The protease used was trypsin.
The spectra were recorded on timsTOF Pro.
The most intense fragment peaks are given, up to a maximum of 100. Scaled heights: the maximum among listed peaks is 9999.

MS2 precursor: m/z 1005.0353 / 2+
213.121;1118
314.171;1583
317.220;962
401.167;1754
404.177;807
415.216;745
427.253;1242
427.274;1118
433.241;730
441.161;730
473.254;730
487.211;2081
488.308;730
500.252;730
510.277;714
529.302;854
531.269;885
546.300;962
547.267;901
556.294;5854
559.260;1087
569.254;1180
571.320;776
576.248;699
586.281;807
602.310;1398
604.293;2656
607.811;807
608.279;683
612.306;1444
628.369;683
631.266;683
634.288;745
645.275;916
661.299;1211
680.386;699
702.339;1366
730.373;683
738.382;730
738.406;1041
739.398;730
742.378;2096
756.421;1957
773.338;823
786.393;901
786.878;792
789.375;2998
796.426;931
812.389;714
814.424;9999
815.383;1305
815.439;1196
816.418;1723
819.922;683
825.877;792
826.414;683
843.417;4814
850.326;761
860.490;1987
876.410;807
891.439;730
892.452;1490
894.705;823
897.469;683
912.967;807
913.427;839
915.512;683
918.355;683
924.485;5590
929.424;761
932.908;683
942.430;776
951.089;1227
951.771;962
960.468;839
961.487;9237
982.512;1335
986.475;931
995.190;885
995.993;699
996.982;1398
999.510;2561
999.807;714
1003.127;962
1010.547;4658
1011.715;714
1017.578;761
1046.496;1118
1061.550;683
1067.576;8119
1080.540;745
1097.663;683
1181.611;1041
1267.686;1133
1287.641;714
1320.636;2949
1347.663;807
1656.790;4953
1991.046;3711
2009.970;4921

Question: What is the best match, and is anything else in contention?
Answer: ALELEWTVGPVPIGDDLGK - very strong

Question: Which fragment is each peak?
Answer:
| m/z | ion |
|---|---|
| 317.220 | y3 +LGK |
| 547.267 | y5 +DD |
| 604.293 | y6 +G |
| 814.424 | y8 +PI |
| 1010.547 | y10 +PV |
| 1067.576 | y11 +G |
| 1267.686 | y13 +TV |
| 912.967 | y17++ |
| 314.171 | b3 +ALE |
| 427.253 | b4 +L |
| 556.294 | b5 +E |
| 742.378 | b6 +W |
| 843.417 | b7 +T |
| 999.510 | b9 +VG |
| 415.216 | y4-NH3 |
| 586.281 | y6-H2O |
| 796.426 | y8-H2O |
| 924.485 | b8-H2O |
| 401.167 | IGDD internal |

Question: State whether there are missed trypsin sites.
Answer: Count: 0.

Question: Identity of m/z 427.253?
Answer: Identity of m/z 427.253: b4 - the first 4 residues (ALEL), charge 1+.

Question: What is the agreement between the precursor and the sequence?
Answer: The computed m/z is 1005.0331; the error is therefore +2.2 ppm.